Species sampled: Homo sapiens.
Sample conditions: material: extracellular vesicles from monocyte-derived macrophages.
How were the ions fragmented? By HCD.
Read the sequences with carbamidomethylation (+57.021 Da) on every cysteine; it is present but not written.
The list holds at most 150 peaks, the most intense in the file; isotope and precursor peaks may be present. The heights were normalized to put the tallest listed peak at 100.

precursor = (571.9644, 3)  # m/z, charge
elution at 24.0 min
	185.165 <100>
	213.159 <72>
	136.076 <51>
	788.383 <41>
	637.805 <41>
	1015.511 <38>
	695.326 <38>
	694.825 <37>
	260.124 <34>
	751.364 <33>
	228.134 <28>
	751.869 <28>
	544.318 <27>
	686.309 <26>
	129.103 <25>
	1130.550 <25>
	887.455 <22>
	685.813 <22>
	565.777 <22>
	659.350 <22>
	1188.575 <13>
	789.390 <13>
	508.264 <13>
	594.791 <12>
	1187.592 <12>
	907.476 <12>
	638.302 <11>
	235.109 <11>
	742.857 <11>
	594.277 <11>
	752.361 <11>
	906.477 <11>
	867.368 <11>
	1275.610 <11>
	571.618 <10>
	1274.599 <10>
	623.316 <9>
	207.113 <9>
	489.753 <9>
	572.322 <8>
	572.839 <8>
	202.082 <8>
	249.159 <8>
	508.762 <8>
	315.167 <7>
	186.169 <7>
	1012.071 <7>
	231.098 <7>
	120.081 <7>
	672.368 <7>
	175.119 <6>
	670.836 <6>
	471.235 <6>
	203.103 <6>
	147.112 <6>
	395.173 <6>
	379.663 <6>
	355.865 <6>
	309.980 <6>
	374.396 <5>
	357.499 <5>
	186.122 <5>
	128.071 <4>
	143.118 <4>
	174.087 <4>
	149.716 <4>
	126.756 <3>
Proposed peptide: LVINSGN[Deamidated]GAVEDRKPSG, probability 99%
Calculated mass: 1712.8693 Da
Bonds covered: 11 of 16
Measured neutral mass: 1712.871 Da
Residues whose order the peaks leave open: L1-V2, G8-A9, R13-K14, P15-G17
Ion assignments: y3 (260.124), y5 (544.318), y6 (659.350), y7 (788.383), y8 (887.455), y10 (1015.511), y10++ (508.264), y11 (1130.550), y11++ (565.777), y12++ (594.277), y13 (1274.599), y13++ (637.805), y14++ (694.825), y15++ (751.364), b2 (213.159), y9-NH3++ (471.235), y14-H2O++ (685.813), y14-NH3++ (686.309), y15-NH3++ (742.857), a2 (185.165), int. NS-CO (174.087), int. NS (202.082), int. IN (228.134), int. INS (315.167), a2 iso1 (186.169), y10++ iso1 (508.762), y13++ iso1 (638.302), y14++ iso1 (695.326), y15++ iso1 (751.869), y7 iso1 (789.390), y13 iso1 (1275.610)